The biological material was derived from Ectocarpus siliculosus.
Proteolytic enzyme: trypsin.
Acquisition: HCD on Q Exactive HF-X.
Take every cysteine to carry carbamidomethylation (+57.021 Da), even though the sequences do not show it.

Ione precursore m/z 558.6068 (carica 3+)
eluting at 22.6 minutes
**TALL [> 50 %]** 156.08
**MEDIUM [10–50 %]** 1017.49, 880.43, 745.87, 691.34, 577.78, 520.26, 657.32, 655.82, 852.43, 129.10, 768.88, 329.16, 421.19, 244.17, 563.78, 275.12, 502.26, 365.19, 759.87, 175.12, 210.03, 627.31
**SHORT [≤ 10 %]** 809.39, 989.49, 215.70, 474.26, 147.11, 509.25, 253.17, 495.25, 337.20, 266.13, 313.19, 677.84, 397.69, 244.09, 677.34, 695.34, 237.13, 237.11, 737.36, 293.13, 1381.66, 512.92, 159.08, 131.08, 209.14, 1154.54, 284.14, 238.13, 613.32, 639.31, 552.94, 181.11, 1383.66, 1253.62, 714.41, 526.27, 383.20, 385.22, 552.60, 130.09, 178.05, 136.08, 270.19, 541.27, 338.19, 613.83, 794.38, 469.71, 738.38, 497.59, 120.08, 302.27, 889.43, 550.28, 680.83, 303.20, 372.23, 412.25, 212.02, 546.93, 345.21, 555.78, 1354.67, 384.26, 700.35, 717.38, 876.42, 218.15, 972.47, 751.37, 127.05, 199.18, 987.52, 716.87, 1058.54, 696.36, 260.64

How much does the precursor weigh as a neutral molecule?
Subtract 1.00728 from the m/z and multiply the result by 3: 1672.799 Da.

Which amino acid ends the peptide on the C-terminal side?
Histidine, written H.

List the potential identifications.
IRDFYNAHHVGAHH
Probability correct: 0.99

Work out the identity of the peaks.
F immonium 120.08 | Y immonium 136.08 | y1 156.08 | internal HV-28 209.14 | internal HV 237.13 | b2-17 253.17 | y5(2+) 260.64 | internal GAH 266.13 | y2-18 275.12 | y2 293.13 | y6(2+) 329.16 | internal HVGA 365.19 | b3 385.22 | y7(2+) 397.69 | y4 421.19 | b8(2+) 509.25 | y5 520.26 | p-18(3+) 552.60 | p-17(3+) 552.94 | b9(2+) 577.78 | b10(2+) 627.31 | b11(2+) 655.82 | y6 657.32 | b5-18 677.34 | b12(2+) 691.34 | b5 695.34 | b13(2+) 759.87 | y7 794.38 | b6 809.39 | a7 852.43 | b7 880.43 | b8 1017.49 | b9 1154.54 | b10 1253.62 | b12 1381.66

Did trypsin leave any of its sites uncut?
The count is 1, after R2.

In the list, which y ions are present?
y1, y2, y4, y5, y6 and y7.

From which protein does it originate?
Uncharacterized protein (Esi_0035_0076, D7FYU4), residues 61 to 74.

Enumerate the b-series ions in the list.
b3, b5, b6, b7, b8, b9, b10, b11, b12 and b13.